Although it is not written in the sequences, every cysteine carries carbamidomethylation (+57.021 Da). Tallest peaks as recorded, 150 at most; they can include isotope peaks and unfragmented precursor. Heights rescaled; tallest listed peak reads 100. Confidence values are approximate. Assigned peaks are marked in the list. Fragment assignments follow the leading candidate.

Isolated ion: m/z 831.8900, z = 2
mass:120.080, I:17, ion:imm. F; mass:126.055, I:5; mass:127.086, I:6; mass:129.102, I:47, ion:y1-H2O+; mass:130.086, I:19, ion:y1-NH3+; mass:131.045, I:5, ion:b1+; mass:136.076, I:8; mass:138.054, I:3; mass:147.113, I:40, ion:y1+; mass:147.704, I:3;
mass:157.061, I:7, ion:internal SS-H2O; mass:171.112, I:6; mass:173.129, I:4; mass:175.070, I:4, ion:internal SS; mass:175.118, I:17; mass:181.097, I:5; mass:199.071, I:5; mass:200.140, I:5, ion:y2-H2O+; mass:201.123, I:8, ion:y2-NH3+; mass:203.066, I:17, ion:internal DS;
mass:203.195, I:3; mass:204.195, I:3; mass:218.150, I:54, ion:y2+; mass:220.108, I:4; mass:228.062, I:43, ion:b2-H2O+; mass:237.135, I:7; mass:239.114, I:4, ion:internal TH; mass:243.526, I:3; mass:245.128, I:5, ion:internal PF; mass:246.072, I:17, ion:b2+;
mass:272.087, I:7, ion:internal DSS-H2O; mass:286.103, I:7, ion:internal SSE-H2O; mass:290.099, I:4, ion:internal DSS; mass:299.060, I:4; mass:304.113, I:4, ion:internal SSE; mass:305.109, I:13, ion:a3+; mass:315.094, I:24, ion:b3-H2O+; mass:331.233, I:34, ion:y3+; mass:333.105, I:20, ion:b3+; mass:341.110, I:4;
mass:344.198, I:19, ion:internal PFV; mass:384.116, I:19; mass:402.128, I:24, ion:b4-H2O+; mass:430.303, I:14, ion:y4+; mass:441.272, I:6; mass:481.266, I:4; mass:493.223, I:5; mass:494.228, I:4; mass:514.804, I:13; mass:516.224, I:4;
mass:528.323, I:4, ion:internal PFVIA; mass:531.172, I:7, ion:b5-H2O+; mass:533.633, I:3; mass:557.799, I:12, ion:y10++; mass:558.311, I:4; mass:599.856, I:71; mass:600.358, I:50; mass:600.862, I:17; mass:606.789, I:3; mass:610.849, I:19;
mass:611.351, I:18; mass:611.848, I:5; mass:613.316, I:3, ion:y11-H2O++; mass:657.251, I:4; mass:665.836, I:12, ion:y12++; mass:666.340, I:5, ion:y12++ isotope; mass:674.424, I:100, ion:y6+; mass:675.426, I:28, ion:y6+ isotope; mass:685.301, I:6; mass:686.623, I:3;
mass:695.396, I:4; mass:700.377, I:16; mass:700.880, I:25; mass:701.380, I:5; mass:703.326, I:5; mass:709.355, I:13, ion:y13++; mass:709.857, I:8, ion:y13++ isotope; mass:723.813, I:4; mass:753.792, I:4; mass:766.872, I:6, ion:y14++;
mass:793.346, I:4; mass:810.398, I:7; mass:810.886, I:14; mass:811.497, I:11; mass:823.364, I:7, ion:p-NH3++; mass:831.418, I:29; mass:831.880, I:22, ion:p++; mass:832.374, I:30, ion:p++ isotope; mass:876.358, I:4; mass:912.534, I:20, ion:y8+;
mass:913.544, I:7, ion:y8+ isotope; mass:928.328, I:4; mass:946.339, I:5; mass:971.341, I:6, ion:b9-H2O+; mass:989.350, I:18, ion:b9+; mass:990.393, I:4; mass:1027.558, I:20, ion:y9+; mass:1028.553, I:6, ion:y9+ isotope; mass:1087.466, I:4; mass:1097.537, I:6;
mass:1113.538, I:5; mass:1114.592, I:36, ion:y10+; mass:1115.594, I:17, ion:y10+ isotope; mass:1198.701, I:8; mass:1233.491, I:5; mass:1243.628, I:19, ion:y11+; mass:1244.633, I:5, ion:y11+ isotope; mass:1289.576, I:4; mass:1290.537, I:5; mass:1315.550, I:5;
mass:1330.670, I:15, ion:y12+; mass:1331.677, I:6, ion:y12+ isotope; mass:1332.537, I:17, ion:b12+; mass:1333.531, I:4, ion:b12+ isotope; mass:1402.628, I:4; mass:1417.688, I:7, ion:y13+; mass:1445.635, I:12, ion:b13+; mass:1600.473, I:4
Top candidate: (+43.01)-SDSSESDTHPFVIAK
ID confidence: 0.90
Could also be: nothing close
Elemental formula: C70H107N19O28 | Intensity explained: 63% | Protein: Versican core protein (VCAN, P13611) | Location: 1444-1458 | Protein's organism: Homo sapiens | Measured neutral mass: 1661.765 Da | Residues whose order the peaks leave open: T8-H9, P10-F11

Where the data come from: This one is from Homo sapiens. Experimental condition: material: saphenous vein tissue; clinical group: normal saphenous vein; extract: 4 M guanidine hydrochloride extract. MS/MS fragmentation: HCD.